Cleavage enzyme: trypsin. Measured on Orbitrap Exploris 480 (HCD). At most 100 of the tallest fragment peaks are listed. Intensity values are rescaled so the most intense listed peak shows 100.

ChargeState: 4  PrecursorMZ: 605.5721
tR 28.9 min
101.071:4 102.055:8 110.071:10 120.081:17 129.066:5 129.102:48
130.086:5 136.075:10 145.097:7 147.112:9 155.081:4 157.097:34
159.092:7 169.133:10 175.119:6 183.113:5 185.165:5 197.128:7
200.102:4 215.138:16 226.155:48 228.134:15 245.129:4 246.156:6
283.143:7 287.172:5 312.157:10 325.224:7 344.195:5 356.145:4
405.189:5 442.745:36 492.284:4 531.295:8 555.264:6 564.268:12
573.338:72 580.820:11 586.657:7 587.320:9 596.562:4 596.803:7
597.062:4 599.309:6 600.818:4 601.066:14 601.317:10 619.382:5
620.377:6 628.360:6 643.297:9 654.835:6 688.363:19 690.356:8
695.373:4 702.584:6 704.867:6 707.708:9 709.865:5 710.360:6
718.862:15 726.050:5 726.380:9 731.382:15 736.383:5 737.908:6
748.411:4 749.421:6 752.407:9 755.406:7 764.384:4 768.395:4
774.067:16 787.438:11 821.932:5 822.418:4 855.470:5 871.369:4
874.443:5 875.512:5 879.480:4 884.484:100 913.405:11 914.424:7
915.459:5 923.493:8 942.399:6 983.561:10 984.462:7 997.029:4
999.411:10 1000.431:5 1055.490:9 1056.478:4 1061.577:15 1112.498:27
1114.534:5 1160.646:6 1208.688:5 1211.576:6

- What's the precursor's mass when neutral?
  2418.259 Da, from (m/z − 1.00728) × 4.

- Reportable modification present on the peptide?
  No modifications to list.

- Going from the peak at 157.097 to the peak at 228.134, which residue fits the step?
  The gap comes to 71.037. The residue that fits is alanine (A), residue mass 71.037.

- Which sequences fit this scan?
  VGAAGAFHEEELPKVPVDPTSLR
Estimated confidence: 0.99
Also possible: n/a

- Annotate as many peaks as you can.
  y1 at 175.119 | y5 at 573.338 | y5 2+ at 287.172 | y6 at 688.363 | y7 at 787.438 | y8 at 884.484 | y8 2+ at 442.745 | y9 at 983.561 | y9 2+ at 492.284 | y11 at 1208.688 | y16 2+ at 923.493 | y17 2+ at 997.029 | y19 3+ at 707.708 | y20 3+ at 731.382 | y22 3+ at 774.067 | b2 at 157.097 | b3 at 228.134 | b12 at 1211.576 | b14 2+ at 718.862 | b15 2+ at 768.395 | b14-H2O 2+ at 709.865 | b14-NH3 2+ at 710.360 | b18-NH3 2+ at 915.459 | a2 at 129.102 | parent-H2O 4+ at 601.066 | parent-NH3 4+ at 601.317 | internal GA-CO at 101.071 | internal GA at 129.066 | internal VP-CO at 169.133 | internal VP at 197.128 | internal GAA at 200.102 | internal PK at 226.155 | internal PVD at 312.157 | internal PKV at 325.224 | imm E at 102.055 | imm H at 110.071 | imm F at 120.081

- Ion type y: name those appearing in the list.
  y1, y5, y6, y7, y8, y9, y11, y16, y17, y19, y20 and y22.

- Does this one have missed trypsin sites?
  1 altogether: after K14.

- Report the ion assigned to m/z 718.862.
  The annotation at m/z 718.862 is b14 2+, which stands for the first 14 residues (VGAAGAFHEEELPK), charge 2+.